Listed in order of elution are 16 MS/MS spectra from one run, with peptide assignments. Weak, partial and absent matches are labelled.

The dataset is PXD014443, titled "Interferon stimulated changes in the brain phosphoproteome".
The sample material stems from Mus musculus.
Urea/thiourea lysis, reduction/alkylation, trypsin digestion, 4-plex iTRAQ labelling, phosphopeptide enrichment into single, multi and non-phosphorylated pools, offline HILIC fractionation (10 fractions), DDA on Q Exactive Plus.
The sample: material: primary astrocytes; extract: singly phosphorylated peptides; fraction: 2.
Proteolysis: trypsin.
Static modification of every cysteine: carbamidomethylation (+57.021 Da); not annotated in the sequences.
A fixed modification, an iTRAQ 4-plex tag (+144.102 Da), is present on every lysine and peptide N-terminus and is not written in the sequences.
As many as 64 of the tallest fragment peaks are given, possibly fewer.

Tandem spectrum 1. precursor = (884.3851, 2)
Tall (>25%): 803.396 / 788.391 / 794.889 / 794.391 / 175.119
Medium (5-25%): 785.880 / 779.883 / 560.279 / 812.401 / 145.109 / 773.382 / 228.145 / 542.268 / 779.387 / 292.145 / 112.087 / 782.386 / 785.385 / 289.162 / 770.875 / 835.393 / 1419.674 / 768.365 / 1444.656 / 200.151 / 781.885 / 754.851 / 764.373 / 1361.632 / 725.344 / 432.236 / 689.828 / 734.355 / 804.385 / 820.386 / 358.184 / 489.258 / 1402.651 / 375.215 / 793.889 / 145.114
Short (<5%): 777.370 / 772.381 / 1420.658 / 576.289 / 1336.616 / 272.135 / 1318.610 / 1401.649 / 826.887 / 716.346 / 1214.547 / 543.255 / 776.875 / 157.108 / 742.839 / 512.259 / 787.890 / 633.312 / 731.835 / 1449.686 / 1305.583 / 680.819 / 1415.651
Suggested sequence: M[Oxidation]FGGSGTSS[Phospho]RPSSNR
Assignment confidence: long shot, 25%
Other contenders: M[Oxidation]FGGSGTS[Phospho]SRPSSNR [long shot, 25%]; M[Oxidation]FGGS[Phospho]GTSSRPSSNR [long shot, 20%]; M[Oxidation]FGGSGT[Phospho]SSRPSSNR [long shot, 10%]
Too few site-determining ions to place the modification firmly.
Neutral mass: 1766.756 Da
Fragment assignments, taking the likeliest candidate:
immonium R-NH3	112.09
tag ion	145.11
y1-H2O	157.11
y1	175.12
y2-NH3	272.14
y2	289.16
b1	292.15
y3-H2O	358.18
b2-CH4SO	375.22
b3-CH4SO	432.24
b4-CH4SO	489.26
y5-H2O	542.27
y5-NH3	543.26
y5	560.28
b5-CH4SO	576.29
b6-CH4SO	633.31
y14-H3PO4^2	689.83
b7-CH4SO	734.36
p-H3PO4^2	835.39

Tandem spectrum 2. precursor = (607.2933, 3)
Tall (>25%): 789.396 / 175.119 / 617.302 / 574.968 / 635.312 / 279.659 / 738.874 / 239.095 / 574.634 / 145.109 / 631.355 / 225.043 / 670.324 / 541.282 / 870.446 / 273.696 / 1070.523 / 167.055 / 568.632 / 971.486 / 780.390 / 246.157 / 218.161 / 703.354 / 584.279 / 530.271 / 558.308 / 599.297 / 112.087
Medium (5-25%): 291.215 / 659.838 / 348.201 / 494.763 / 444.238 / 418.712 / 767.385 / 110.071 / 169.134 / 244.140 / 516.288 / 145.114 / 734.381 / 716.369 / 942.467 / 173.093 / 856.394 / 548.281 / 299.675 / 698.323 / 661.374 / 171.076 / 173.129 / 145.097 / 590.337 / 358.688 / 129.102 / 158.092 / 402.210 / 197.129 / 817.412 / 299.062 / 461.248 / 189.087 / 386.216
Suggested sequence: TASGSSVTSLEGTRS[Phospho]R
Assignment confidence: very likely, 90%
Other contenders: TASGSSVTSLEGT[Phospho]RSR [long shot, 5%]
Too few site-determining ions to place the modification firmly.
Calculated monoisotopic mass: 1818.8595 Da
Precursor mass error: -0.8 ppm
Neutral mass: 1818.858 Da
Residues the ladder does not order: A2-G4, T8-S15
Fragment assignments, taking the likeliest candidate:
immonium R-NH3	112.09
tag ion	145.11
y1-NH3	158.09
int(TS-H2O)	171.08
y1	175.12
int(TS)	189.09
a1	218.16
y2-H3PO4	244.14
b1	246.16
y5-H3PO4^2	279.66
b3-H2O	386.22
y8-H3PO4^2	444.24
b4	461.25
y9-H3PO4^2	494.76
b5-H2O	530.27
b5	548.28
y5-H3PO4	558.31
p-H3PO4^3	574.63
p-H3PO4^3 isotope	574.97
y10-H2O^2	584.28
b6-H2O	617.30
b6	635.31
y13-H3PO4^2	659.84
y14-H3PO4^2	703.35
b7-H2O	716.37
b7	734.38
y15-H3PO4^2	738.87
b8-H2O	817.41

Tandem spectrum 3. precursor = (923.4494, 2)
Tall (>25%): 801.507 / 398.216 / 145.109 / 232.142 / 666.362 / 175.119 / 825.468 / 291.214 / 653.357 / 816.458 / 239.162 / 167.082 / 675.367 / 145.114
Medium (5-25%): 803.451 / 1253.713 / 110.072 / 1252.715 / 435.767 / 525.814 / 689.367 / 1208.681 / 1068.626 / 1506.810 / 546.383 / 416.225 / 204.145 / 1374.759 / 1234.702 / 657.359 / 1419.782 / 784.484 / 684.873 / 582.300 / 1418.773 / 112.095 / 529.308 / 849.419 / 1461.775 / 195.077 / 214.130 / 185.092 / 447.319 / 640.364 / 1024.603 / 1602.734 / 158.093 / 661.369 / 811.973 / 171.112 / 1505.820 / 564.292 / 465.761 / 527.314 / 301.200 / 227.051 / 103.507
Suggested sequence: SPS[Phospho]PSPTS[Phospho]PGSLRK
Assignment confidence: likely, 75%
Other contenders: SPSPS[Phospho]PTS[Phospho]PGSLRK [long shot, 5%]; S[Phospho]PSPSPTS[Phospho]PGSLRK [long shot, 5%]
Too few site-determining ions to place the modification firmly.
Neutral mass: 1844.884 Da
Fragment assignments, taking the likeliest candidate:
tag ion	145.11
a1	204.15
b1	232.14
y1	291.21
a2	301.20
b3-H3PO4	398.22
y7-H3PO4^2	435.77
y2	447.32
b5-H3PO4	582.30
y6-NH3	784.48
y6	801.51
y9-H3PO4	1068.63
y11-H3PO4	1252.72
y11-H3PO4 isotope	1253.71

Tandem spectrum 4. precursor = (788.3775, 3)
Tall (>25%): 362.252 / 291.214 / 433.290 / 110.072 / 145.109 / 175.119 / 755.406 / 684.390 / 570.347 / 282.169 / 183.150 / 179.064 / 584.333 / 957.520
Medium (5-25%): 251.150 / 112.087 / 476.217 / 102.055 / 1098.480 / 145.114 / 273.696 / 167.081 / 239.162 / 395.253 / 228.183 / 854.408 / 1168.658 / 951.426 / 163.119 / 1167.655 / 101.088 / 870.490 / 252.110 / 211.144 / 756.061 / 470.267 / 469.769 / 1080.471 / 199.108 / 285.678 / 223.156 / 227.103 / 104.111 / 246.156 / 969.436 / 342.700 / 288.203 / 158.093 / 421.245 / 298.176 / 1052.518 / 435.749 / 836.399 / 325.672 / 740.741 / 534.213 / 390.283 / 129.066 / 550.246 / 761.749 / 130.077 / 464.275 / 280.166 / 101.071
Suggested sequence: HLS[Phospho]STSDDEPLSSVNHAAK
Assignment confidence: toss-up, 45%
Other contenders: HLSS[Phospho]TSDDEPLSSVNHAAK [long shot, 30%]; HLSST[Phospho]SDDEPLSSVNHAAK [long shot, 10%]; HLSSTS[Phospho]DDEPLSSVNHAAK [long shot, 10%]
Too few site-determining ions to place the modification firmly.
Neutral mass: 2362.111 Da
Fragment assignments, taking the likeliest candidate:
immonium E	102.06
immonium H	110.07
tag ion	145.11
int(PL-CO)	183.15
int(EP-CO)	199.11
int(PL)	211.14
int(EP)	227.10
int(NH)	252.11
int(PLS-H2O)	280.17
b1	282.17
y4^2	285.68
y1	291.21
int(PLS)	298.18
y5^2	342.70
y2	362.25
b2	395.25
y3	433.29
y7^2	435.75
b3-H3PO4	464.28
b8^2	534.21
y4	570.35
y10^2	584.33
y5	684.39
b7-H3PO4	854.41
y7	870.49
y8	957.52
b8-H3PO4	969.44
b9-H3PO4	1098.48
y10	1167.66
y10 isotope	1168.66

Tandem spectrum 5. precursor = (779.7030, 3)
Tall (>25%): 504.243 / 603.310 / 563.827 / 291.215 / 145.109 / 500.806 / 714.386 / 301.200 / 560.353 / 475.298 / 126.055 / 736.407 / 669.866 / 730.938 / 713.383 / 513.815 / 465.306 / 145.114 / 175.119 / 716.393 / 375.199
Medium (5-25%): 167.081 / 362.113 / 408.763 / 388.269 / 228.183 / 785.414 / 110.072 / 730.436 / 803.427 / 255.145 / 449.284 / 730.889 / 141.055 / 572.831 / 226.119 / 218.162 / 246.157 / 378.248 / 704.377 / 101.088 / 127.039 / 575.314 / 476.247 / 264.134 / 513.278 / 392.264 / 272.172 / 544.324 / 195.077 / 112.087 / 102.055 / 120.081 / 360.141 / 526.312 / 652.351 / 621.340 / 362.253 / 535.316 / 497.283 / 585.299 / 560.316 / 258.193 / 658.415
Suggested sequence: TEEVLS[Phospho]PDGSPSKS[Phospho]PSK
Assignment confidence: likely, 75%
Other contenders: TEEVLSPDGS[Phospho]PSKS[Phospho]PSK [long shot, 20%]
Too few site-determining ions to place the modification firmly.
Neutral mass: 2336.087 Da
Fragment assignments, taking the likeliest candidate:
immonium E	102.06
tag ion	145.11
a1	218.16
b1	246.16
y1	291.22
b2	375.20
y2	378.25
y5-H3PO4^2	408.76
y3	475.30
a3	476.25
y7-H3PO4^2	500.81
b3	504.24
y4-H3PO4	544.32
y9-H3PO4^2	572.83
a4	575.31
b4-H2O	585.30
b4	603.31
b5	716.39
b6-H3PO4	785.41

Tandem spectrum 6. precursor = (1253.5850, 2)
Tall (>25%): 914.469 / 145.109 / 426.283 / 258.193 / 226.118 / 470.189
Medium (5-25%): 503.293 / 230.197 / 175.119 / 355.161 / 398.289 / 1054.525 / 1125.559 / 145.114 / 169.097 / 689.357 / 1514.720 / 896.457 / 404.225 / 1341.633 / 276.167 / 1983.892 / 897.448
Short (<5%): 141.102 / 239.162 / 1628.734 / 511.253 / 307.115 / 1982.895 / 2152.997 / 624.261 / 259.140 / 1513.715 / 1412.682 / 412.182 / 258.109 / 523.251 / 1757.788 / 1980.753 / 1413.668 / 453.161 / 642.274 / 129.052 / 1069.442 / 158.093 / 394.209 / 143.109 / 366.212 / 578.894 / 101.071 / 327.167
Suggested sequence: LPAPQEDTASEAGT[Phospho]PQGEVQTR
Assignment confidence: near certain, 99%
Calculated monoisotopic mass: 2505.1506 Da
Precursor mass error: +1.9 ppm
Neutral mass: 2505.155 Da
Residues the ladder does not order: P2-A3, P4-T14, P15-Q16, G17-E18
Fragment assignments:
immonium Q	101.07
int(PA-CO)	141.10
tag ion	145.11
y1-NH3	158.09
int(PA)	169.10
y1	175.12
int(PQ)	226.12
a1	230.20
int(QE)	258.11
b1	258.19
y2-NH3	259.14
y2	276.17
int(PQE)	355.16
int(PAPQ)	394.21
a3	398.29
y3	404.23
int(PQGE)	412.18
b3	426.28
int(PQED)	470.19
y4	503.29
int(PQGEV)	511.25
int(PAPQE)	523.25
int(PQEDTA)	642.27
y6	689.36
y8-H2O	896.46
y8-NH3	897.45
y8	914.47
y10-H3PO4	1054.53
y11-H3PO4	1125.56
y13-H3PO4	1341.63
y14-H3PO4	1412.68
y15-H3PO4	1513.72
y17-H3PO4	1757.79
y19-H3PO4	1982.90
y19-H3PO4 isotope	1983.89

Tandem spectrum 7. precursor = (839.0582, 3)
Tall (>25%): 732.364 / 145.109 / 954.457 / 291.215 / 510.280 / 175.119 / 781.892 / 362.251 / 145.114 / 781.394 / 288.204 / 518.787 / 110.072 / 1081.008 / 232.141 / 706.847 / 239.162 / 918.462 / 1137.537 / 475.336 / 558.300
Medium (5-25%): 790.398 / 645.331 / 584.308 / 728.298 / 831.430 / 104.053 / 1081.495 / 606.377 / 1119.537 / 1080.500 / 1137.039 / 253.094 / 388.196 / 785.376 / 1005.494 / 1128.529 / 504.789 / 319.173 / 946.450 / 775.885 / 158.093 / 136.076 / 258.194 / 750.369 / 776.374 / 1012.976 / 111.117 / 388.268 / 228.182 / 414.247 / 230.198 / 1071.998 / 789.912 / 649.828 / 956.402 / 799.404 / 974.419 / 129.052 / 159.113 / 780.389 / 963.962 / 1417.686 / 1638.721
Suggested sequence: IHDLREQMMNSSVSSGSGS[Phospho]LR
Assignment confidence: very likely, 95%
Calculated monoisotopic mass: 2514.1478 Da
Precursor mass error: +2.0 ppm
Neutral mass: 2514.153 Da
Residues the ladder does not order: H2-D3, L4-Q7, S12-S19
Fragment assignments:
immonium M	104.05
immonium H	110.07
tag ion	145.11
y1-NH3	158.09
y1	175.12
a1	230.20
int(HD)	253.09
b1	258.19
y2	288.20
y4-H3PO4	414.25
b3	510.28
b7^2	518.79
y6-H3PO4	558.30
b8^2	584.31
y7-H3PO4	645.33
b9^2	649.83
b10^2	706.85
y8-H3PO4	732.36
b11^2	750.37
b12-NH3^2	785.38
y9-H3PO4	831.43
y10-H3PO4	918.46
y18-H3PO4^2	954.46
y11-H3PO4	1005.49
y20-H3PO4^2	1080.50
y20-H3PO4^2 isotope	1081.01
y12-H3PO4	1119.54
y16-H3PO4	1638.72

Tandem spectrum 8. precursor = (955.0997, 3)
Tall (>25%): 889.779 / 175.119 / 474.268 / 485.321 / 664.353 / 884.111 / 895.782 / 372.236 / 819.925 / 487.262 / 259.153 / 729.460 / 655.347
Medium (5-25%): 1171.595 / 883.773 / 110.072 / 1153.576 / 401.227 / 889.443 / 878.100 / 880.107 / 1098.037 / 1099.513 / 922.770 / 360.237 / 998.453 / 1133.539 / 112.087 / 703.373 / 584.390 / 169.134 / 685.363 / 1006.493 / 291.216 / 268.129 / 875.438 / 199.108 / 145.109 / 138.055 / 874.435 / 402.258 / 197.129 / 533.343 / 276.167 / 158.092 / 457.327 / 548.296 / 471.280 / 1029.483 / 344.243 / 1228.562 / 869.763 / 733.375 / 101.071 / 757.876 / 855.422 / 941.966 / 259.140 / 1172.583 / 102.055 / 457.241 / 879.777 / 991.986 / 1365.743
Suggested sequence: TRS[Phospho]WESSSPVDRPELEAAS[Phospho]PTTR
Assignment confidence: long shot, 35%
Other contenders: TRSWES[Phospho]SSPVDRPELEAAS[Phospho]PTTR [long shot, 10%]; TRS[Phospho]WESSS[Phospho]PVDRPELEAASPTTR [long shot, 10%]; TRSWESSS[Phospho]PVDRPELEAAS[Phospho]PTTR [long shot, 10%]
Too few site-determining ions to place the modification firmly.
Neutral mass: 2862.277 Da
Fragment assignments, taking the likeliest candidate:
immonium E	102.06
immonium R-NH3	112.09
tag ion	145.11
y1-NH3	158.09
y1	175.12
y2-NH3	259.14
y2	276.17
b2	402.26
y4-NH3	457.24
b3-H3PO4	471.28
y4	474.27
y12-H3PO4^2	655.35
y7-H3PO4	685.36
b12-H3PO4^2	757.88
b16-H3PO4^2	991.99
y11-H3PO4	1153.58

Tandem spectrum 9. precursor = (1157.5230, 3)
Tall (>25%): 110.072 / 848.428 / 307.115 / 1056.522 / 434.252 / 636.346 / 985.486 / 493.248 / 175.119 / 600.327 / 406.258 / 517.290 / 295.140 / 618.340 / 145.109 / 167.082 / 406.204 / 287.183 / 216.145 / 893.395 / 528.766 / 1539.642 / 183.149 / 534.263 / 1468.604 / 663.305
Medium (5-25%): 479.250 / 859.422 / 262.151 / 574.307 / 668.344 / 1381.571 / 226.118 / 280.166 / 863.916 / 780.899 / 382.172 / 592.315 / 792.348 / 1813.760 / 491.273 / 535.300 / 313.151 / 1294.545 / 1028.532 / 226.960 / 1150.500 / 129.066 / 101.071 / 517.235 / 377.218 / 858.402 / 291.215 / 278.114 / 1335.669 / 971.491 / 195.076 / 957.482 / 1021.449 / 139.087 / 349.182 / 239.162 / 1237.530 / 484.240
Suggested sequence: AAFTTPDHAPLS[Phospho]PQSSVASSGSEQTEEQGSSR
Assignment confidence: near certain, 99%
Calculated monoisotopic mass: 3469.5393 Da
Precursor mass error: +2.3 ppm
Neutral mass: 3469.547 Da
Residues the ladder does not order: P6-D7, P10-V17
Fragment assignments:
immonium Q	101.07
immonium H	110.07
tag ion	145.11
y1	175.12
b1	216.15
int(PQ)	226.12
y2	262.15
b2	287.18
int(PQS-H2O)	295.14
int(PQS)	313.15
y3	349.18
y4	406.20
a3	406.26
b3	434.25
b8-H2O^2	484.24
b8^2	493.25
y5-NH3	517.24
b4-H2O	517.29
b9^2	528.77
y5	534.26
b4	535.30
b5-H2O	618.34
b5	636.35
y6	663.31
b12-H3PO4^2	668.34
b14-H3PO4^2	780.90
y7	792.35
b7	848.43
y8	893.40
b8	985.49
y9	1021.45
a9	1028.53
b9	1056.52
y10	1150.50
y11	1237.53
y12	1294.55
b12-H3PO4	1335.67
y13	1381.57
y14	1468.60
y15	1539.64

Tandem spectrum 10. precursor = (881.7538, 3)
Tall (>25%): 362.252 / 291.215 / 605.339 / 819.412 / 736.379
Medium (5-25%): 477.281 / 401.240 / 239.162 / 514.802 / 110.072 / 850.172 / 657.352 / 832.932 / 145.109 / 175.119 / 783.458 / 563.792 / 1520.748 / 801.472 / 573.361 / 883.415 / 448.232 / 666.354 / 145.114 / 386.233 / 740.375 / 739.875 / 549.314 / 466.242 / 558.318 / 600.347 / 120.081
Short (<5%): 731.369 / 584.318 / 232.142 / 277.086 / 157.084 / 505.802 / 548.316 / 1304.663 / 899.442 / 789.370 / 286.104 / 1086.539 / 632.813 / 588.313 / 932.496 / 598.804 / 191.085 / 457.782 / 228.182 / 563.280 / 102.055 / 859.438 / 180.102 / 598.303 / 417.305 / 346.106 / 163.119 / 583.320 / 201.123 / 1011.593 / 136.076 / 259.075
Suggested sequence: KSS[Phospho]LDLNSSEM[Oxidation]AIM[Oxidation]MGADAK
Assignment confidence: likely, 65%
Other contenders: KS[Phospho]SLDLNSSEM[Oxidation]AIM[Oxidation]MGADAK [long shot, 35%]
Too few site-determining ions to place the modification firmly.
Neutral mass: 2642.240 Da
Fragment assignments, taking the likeliest candidate:
immonium E	102.06
tag ion	145.11
int(EM[Oxidation]-H2O)	259.08
int(EM[Oxidation])	277.09
y1	291.22
y2	362.25
b5-H3PO4^2	401.24
b1	417.31
b6-H3PO4^2	457.78
y3	477.28
b7-H3PO4^2	514.80
y4	548.32
b8-H3PO4^2	558.32
b7^2	563.79
b3-H3PO4	573.36
y5-NH3	588.31
b8-H2O^2	598.30
b8-H2O^2 isotope	598.80
y5	605.34
b10-H3PO4^2	666.35
y6	736.38
b11-H3PO4^2	739.88
b11-H3PO4^2 isotope	740.38
b5-H3PO4	801.47
y7-CH4SO	819.41
y7	883.42
b5	899.44
y8-CH4SO	932.50

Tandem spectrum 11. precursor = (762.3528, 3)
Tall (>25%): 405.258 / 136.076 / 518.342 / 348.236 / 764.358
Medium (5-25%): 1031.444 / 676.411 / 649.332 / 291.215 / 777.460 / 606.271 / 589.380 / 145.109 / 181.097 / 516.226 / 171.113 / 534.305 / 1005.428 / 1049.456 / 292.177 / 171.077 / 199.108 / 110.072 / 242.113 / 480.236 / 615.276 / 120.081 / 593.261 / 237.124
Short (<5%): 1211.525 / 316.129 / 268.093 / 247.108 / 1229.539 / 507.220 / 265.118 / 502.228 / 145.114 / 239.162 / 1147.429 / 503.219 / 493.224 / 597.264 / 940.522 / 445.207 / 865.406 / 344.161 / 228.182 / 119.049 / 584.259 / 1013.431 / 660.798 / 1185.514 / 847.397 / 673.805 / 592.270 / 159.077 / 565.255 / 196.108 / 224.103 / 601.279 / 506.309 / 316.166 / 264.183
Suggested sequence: FLEDDTS[Phospho]DPTYTSALGGK
Assignment confidence: very likely, 95%
Calculated monoisotopic mass: 2284.0392 Da
Precursor mass error: -1.1 ppm
Neutral mass: 2284.037 Da
Residues the ladder does not order: S7-D8, P9-T10, L15-G16
Fragment assignments:
immonium F	120.08
immonium Y	136.08
tag ion	145.11
int(SA)	159.08
int(LG)	171.11
int(PT-H2O)	181.10
int(PT)	199.11
int(TY-CO)	237.12
int(TY-H2O)	247.11
a1	264.18
int(TY)	265.12
y1	291.22
b1	292.18
y2	348.24
b2	405.26
a3	506.31
y4	518.34
b3	534.31
y5	589.38
b4	649.33
y6	676.41
b5	764.36
y7	777.46
b6-H2O	847.40
b6	865.41
y8	940.52
b8-H3PO4	1049.46
b8	1147.43

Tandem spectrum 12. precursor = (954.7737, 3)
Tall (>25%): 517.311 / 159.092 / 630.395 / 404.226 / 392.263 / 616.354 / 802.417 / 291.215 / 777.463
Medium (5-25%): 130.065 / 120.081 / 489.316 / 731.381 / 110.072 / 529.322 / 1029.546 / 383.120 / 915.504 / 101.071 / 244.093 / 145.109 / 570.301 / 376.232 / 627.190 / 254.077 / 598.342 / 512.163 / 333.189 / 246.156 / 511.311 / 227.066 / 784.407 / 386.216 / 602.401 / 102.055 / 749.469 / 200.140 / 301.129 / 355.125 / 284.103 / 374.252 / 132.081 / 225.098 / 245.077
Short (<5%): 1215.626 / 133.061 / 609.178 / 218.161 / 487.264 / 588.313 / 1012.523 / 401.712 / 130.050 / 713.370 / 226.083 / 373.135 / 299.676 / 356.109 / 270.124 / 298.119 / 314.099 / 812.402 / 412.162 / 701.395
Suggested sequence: TSALLFS[Phospho]SDEEDQWNIADSHTK
Assignment confidence: toss-up, 50%
Other contenders: TSALLFSS[Phospho]DEEDQWNIADSHTK [toss-up, 50%]
Too few site-determining ions to place the modification firmly.
Neutral mass: 2861.299 Da
Fragment assignments, taking the likeliest candidate:
immonium Q	101.07
immonium E	102.06
immonium H	110.07
immonium F	120.08
tag ion	145.11
immonium W	159.09
a1	218.16
int(SH)	225.10
int(DE-H2O)	227.07
int(DQ)	244.09
int(DE)	245.08
b1	246.16
y1	291.22
y4-H2O^2	299.68
int(WN)	301.13
b2	333.19
int(EDQ-H2O)	355.13
int(EDQ)	373.14
y2-H2O	374.25
a3	376.23
b3-H2O	386.22
y2	392.26
y6^2	401.71
b3	404.23
a4	489.32
y3-H2O	511.31
b4	517.31
y3	529.32
y4-H2O	598.34
a5	602.40
y4	616.35
b5	630.40
y5-H2O	713.37
y5	731.38
a6	749.47
b6	777.46
y6-H2O	784.41
y6	802.42
y7	915.50
y8-NH3	1012.52
y8	1029.55
y9	1215.63

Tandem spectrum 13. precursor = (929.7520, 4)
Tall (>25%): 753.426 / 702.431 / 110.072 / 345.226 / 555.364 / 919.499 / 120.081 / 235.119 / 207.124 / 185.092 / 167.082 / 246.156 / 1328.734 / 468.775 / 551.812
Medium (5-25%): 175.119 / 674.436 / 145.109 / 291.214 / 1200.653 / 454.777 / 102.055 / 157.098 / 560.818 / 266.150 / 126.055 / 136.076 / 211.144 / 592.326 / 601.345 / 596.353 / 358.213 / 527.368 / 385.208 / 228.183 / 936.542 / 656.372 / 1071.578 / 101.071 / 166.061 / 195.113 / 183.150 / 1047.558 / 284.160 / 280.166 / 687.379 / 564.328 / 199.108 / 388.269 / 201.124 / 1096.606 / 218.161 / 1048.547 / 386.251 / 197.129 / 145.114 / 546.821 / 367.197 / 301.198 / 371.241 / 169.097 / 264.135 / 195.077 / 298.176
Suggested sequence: TVPLFPHPSVPSLSPTESKPALQPS[Phospho]PPTSPVR
Assignment confidence: very likely, 85%
Calculated monoisotopic mass: 3714.9630 Da
Precursor mass error: +4.3 ppm
Neutral mass: 3714.979 Da
Residues the ladder does not order: P3-L4, P6-H7, P8-S9, V10-S25, T28-S29, P30-V31
Fragment assignments:
immonium Q	101.07
immonium E	102.06
immonium H	110.07
immonium F	120.08
tag ion	145.11
int(PS-CO)	157.10
int(PS-H2O)	167.08
int(PA)	169.10
y1	175.12
int(PL-CO)	183.15
int(PS)	185.09
int(PP)	195.11
int(VP)	197.13
int(PT)	199.11
int(SL)	201.12
int(PH-CO)	207.12
int(PL)	211.14
a1	218.16
int(PH)	235.12
b1	246.16
int(PSV-H2O)	266.15
y5^2	280.17
int(PSV)	284.16
int(PSL)	298.18
b2	345.23
int(PLF)	358.21
y3	371.24
int(PSLS)	385.21
b7^2	468.78
a4	527.37
b9-H2O^2	551.81
b4	555.36
b9^2	560.82
int(PLFPH)	592.33
b10-H2O^2	601.35
y6	656.37
a5	674.44
int(PTESK)	687.38
b5	702.43
y7	753.43
y9-H3PO4	919.50
b7	936.54
y10-H3PO4	1047.56
y13-H3PO4	1328.73

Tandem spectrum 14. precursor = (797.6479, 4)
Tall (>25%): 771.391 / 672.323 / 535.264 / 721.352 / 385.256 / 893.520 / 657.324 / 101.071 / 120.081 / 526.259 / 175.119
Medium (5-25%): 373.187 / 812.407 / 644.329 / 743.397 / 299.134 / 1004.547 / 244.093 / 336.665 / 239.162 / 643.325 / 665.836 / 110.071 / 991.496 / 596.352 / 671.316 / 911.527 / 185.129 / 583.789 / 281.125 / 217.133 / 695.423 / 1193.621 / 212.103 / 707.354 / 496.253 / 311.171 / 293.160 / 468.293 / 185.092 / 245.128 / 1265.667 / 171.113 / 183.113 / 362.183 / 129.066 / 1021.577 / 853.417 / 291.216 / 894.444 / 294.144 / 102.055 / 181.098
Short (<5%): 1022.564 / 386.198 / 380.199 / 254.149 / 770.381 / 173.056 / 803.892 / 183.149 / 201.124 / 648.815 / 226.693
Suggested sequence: FGGEHVPNSPFQVTALAGDQPTVQT[Phospho]PLR
Assignment confidence: near certain, 99%
Calculated monoisotopic mass: 3186.5621 Da
Precursor mass error: +0.1 ppm
Neutral mass: 3186.562 Da
Residues the ladder does not order: F1-E4, P7-P10, V13-Q20, T22-T25, P26-L27
Fragment assignments:
immonium Q	101.07
immonium E	102.06
immonium H	110.07
immonium F	120.08
int(AG)	129.07
int(GD)	173.06
y1	175.12
int(VT-H2O)	183.11
int(SP)	185.09
int(AL)	185.13
int(VT)	201.12
int(PN)	212.10
int(PF-CO)	217.13
int(DQ)	244.09
int(PF)	245.13
int(PNS-H2O)	281.13
int(PNS)	299.13
int(VPN)	311.17
b5^2	336.67
int(PFQ)	373.19
y3	385.26
b6^2	386.20
y4-H3PO4	468.29
y8^2	496.25
b9-H2O^2	526.26
b4	535.26
b10^2	583.79
y5-H3PO4	596.35
a5	644.33
b11-NH3^2	648.82
b11^2	657.32
int(PNSPFQ)	671.32
b5	672.32
y6-H3PO4	695.42
b12^2	721.35
a6	743.40
b6	771.39
b14-H2O^2	812.41
y8-H3PO4	893.52
y7	894.44
y8	991.50
y9-H3PO4	1021.58
y11-H3PO4	1193.62

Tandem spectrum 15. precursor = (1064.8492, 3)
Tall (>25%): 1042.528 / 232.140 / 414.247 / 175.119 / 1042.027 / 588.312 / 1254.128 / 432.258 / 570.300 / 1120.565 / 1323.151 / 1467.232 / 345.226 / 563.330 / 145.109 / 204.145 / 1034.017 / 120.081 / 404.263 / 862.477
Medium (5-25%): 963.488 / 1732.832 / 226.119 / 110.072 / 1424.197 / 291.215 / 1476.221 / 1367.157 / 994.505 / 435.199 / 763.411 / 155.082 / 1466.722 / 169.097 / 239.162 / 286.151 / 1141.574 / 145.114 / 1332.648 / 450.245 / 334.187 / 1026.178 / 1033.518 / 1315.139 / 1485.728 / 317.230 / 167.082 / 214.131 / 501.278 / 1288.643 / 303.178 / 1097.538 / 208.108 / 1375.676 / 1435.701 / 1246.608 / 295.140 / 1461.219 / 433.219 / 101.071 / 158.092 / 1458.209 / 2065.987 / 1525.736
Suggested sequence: SLSSS[Phospho]PQAQPPRPAELSDEEVAELFQR
Assignment confidence: very likely, 95%
Calculated monoisotopic mass: 3191.5258 Da
Precursor mass error: -0.0 ppm
Neutral mass: 3191.526 Da
Residues the ladder does not order: S4-S5, P6-Q7, A8-Q9, P10-R12, P13-E15, L16-D18, A22-E23
Fragment assignments:
immonium Q	101.07
immonium F	120.08
tag ion	145.11
y1-NH3	158.09
int(PA)	169.10
y1	175.12
a1	204.15
int(PQ)	226.12
b1	232.14
y2-NH3	286.15
y2	303.18
a2	317.23
b2	345.23
a3	404.26
b3-H2O	414.25
b3	432.26
y3-NH3	433.22
y3	450.25
b4-H2O	501.28
y4	563.33
b5-H3PO4	588.31
y6	763.41
y7	862.48
y18-NH3^2	1033.52
y18-NH3^2 isotope	1034.02
y18^2	1042.03
y18^2 isotope	1042.53
y19-NH3^2	1097.54
y9	1120.57
y20^2	1141.57
y22^2	1254.13
y23-H3PO4^2	1288.64
b24-H3PO4^2	1323.15
y25-H3PO4^2	1375.68
y12	1435.70
y15	1732.83

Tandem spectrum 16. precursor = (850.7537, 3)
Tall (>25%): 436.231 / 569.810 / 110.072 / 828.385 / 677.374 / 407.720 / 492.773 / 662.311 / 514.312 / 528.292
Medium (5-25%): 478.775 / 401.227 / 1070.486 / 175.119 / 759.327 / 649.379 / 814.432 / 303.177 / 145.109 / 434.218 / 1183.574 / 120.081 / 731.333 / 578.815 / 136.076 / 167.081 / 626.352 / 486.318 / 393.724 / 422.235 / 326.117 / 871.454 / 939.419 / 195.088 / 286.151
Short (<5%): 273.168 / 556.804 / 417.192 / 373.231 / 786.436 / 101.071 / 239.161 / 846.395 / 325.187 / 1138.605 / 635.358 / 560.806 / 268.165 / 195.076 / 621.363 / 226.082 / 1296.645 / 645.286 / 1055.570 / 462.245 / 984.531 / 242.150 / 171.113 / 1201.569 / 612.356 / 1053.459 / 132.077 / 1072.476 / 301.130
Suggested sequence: QGAIYHGLATLLNQPS[Phospho]PMMQR
Assignment confidence: near certain, 99%
Calculated monoisotopic mass: 2549.2406 Da
Precursor mass error: -0.5 ppm
Neutral mass: 2549.239 Da
Residues the ladder does not order: G2-A3, L12-S16, P17-M18
Fragment assignments:
immonium Q	101.07
immonium H	110.07
immonium Y	136.08
tag ion	145.11
int(GL)	171.11
y1	175.12
int(HG)	195.09
int(GAI)	242.15
b1	273.17
y2-NH3	286.15
int(YH)	301.13
y2	303.18
a3	373.23
b3	401.23
b6^2	407.72
y3-NH3	417.19
y3	434.22
b7^2	436.23
a4	486.32
b8^2	492.77
b4	514.31
b9^2	528.29
b10-H2O^2	569.81
b10^2	578.82
b11-H2O^2	626.35
b11^2	635.36
y5-NH3	645.29
a5	649.38
y5	662.31
b5	677.37
y6-H3PO4	731.33
a6	786.44
b6	814.43
y7-H3PO4	828.39
b7	871.45
b8	984.53
b9	1055.57
y9-H3PO4	1070.49
b10-H2O	1138.61
y10-H3PO4	1183.57
y11-H3PO4	1296.65